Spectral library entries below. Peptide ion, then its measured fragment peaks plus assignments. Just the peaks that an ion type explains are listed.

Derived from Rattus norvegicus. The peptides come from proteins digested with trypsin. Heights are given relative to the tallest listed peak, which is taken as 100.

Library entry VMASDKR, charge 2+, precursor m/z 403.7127
72.081 95 V immonium
84.081 3 K-NH3 immonium
104.053 21 M immonium
112.087 2 R-NH3 immonium
158.092 1 y1-NH3
159.076 1 int. AS
175.090 8 int. MA-CO
175.119 29 y1
203.085 4 int. MA
203.121 85 a2
231.116 21 b2
244.129 1 int. DK
253.140 4 y4²⁺
279.653 2 y5-H2O²⁺
285.203 2 y2-H2O
286.187 4 y2-NH3
288.658 11 y5²⁺
302.153 2 b3
303.214 100 y2
345.174 2 y6-H2O²⁺
354.179 14 y6²⁺
401.213 1 y3-NH3
418.241 4 y3
488.246 1 y4-NH3
505.273 18 y4
558.299 4 y5-H2O
559.282 4 y5-NH3
576.310 87 y5
689.340 1 y6-H2O
690.324 2 y6-NH3
707.350 30 y6
Match probability: 99%

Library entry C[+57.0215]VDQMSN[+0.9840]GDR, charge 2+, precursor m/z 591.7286
112.087 3 R-NH3 immonium
133.043 18 a1
175.119 20 y1
232.111 100 a2
244.093 7 int. DQ
260.106 15 b2
347.167 38 y3
375.133 7 b3
462.193 12 y4
549.227 23 y5
680.265 15 y6
791.299 10 y7-NH3
808.323 18 y7
923.350 40 y8
Match probability: 99%

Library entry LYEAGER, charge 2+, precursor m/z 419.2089
86.097 100 L/I immonium
112.087 2 R-NH3 immonium
136.076 83 Y immonium
158.093 6 y1-NH3
175.119 15 y1
249.160 49 a2
265.118 4 int. YE-CO
277.154 4 b2
293.113 3 int. YE
361.183 5 y3
432.220 15 y4
543.251 9 y5-H2O
561.262 53 y5
724.325 20 y6
Match probability: 99%

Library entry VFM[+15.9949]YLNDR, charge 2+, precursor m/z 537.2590
86.097 53 L/I immonium
120.081 100 F immonium
136.076 14 Y immonium
175.119 39 y1
219.149 39 a2
247.145 8 b2
404.190 20 y3
517.276 16 y4
680.336 72 y5
763.375 61 y6-CH4SO
827.376 17 y6
Match probability: 99%